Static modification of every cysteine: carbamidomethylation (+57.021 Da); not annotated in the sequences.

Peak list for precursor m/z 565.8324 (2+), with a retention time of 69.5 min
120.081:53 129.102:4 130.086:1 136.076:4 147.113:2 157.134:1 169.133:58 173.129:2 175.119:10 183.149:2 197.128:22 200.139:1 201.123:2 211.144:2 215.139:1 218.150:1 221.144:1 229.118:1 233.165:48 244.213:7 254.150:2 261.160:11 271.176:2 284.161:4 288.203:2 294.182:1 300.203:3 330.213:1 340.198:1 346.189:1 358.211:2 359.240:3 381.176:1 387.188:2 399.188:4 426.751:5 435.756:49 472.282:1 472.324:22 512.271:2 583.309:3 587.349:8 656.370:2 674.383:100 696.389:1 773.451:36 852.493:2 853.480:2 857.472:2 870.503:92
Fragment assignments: 175.119 = y1, 288.203 = y2, 359.240 = y3, 472.324 = y4, 587.349 = y5, 294.182 = y5 2+, 674.383 = y6, 773.451 = y7, 870.503 = y8, 435.756 = y8 2+, 261.160 = b2, 358.211 = b3, 271.176 = y2-NH3, 656.370 = y6-H2O, 852.493 = y8-H2O, 853.480 = y8-NH3, 426.751 = y8-H2O 2+, 340.198 = b3-H2O, 233.165 = a2, 169.133 = internal PV-CO, 183.149 = internal LP-CO, 197.128 = internal PV, 201.123 = internal DL-CO, 211.144 = internal LP, 229.118 = internal DL, 284.161 = internal PVS, 387.188 = internal SDLA, 399.188 = internal PVSD, 512.271 = internal PVSDL, 583.309 = internal PVSDLA, 120.081 = imm F
Matches:
1. FLPVSDLAIR, very high, 99%
Modified residues: none | Molecular formula: C53H87N13O14 | Monoisotopic mass: 1129.6495 Da | Precursor mass error: +0.6 ppm | Share of listed intensity explained: 93% | Bond coverage: 8 of 9 | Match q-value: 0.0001 | From protein: AP-2 complex subunit alpha (EHI_045710, A0A8U0WPP0) | Location: 403-412 | Observed mass: 1129.650 Da | Residues whose order the peaks leave open: F1-L2

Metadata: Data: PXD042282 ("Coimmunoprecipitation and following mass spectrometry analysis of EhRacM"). Source organism: Entamoeba histolytica HM-1:IMSS. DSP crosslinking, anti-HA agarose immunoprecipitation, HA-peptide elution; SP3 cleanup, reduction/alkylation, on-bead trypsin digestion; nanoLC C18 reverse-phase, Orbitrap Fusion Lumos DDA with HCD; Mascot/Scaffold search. Sample details: strain: HM-1:IMSS; material: trophozoites; genotype: HA-EhRacM overexpression; treatment: DSP crosslinking; medium: BIS medium; extract: anti-HA co-immunoprecipitation eluate. Peptides were generated by digestion with trypsin. The mass spectrometer used for acquisition was Orbitrap Fusion Lumos.